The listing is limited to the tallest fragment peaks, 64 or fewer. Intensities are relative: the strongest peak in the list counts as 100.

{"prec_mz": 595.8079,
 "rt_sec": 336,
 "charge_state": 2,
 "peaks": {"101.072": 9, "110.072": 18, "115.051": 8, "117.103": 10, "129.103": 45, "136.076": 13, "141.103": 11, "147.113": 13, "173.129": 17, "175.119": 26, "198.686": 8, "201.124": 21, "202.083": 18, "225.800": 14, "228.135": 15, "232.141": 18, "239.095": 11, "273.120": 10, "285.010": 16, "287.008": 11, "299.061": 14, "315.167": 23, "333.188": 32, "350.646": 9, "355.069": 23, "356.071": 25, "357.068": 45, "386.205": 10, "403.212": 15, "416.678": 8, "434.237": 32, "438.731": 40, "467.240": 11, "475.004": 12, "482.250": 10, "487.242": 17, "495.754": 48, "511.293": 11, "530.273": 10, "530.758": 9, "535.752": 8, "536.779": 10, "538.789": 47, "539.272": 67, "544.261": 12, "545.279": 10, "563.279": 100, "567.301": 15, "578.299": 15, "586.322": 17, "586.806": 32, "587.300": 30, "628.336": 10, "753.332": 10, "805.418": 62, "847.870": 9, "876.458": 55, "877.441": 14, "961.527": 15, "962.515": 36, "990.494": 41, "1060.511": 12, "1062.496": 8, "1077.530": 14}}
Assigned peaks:
m/z 175.119: y1 +R
m/z 232.141: y2 +G
m/z 333.188: y3 +T
m/z 434.237: y4 +T
m/z 563.279: y5 +E
m/z 805.418: y6 +K[GG]
m/z 403.212: y6++
m/z 876.458: y7 +A
m/z 438.731: y7++
m/z 990.494: y8 +N
m/z 495.754: y8++
m/z 1077.530: y9 +S
m/z 539.272: y9++
m/z 201.124: b2 +LS
m/z 315.167: b3 +N
m/z 386.205: b4 +A
m/z 628.336: b5 +K[GG]
m/z 487.242: y8-NH3++
m/z 1060.511: y9-NH3
m/z 530.758: y9-NH3++
m/z 173.129: a2
m/z 586.806: parent-H2O++
m/z 587.300: parent-NH3++
m/z 202.083: int SN
m/z 273.120: int SNA
Sequence: LSNAK[GG]ETTGR
Certainty: 0.99
Error: -3.2 ppm; Intensity explained: 56%; Bond coverage: 9 of 9; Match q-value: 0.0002; Measured neutral mass: 1189.601 Da; Order taken from the database: none

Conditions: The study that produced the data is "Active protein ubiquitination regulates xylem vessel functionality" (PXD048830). Sample from Arabidopsis thaliana. The sample: material: seedling; treatment: dexamethasone (DEX); dose: 10 uM; time: 6 h; medium: Murashige and Skoog medium; extract: ubiquitin remnant (K-ε-GG) peptide immunoprecipitation. Proteins were digested with trypsin. The instrument was Q Exactive Plus, and the fragmentation method was HCD.